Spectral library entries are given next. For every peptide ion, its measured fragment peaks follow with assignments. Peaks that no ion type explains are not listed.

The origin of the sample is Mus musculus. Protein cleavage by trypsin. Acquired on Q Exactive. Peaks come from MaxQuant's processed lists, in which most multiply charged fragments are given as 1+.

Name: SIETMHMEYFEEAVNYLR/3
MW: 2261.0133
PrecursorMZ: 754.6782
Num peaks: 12
173.13 100 a2+
175.12 57 y1+
201.12 21 b2+
288.20 14 y2+
451.27 12 y3+
497.26 24 y8++
565.31 49 y4+
664.38 80 y5+
735.42 80 y6+
864.46 43 y7+
993.49 15 y8+
2175.02 17 y17+
Match probability: 99%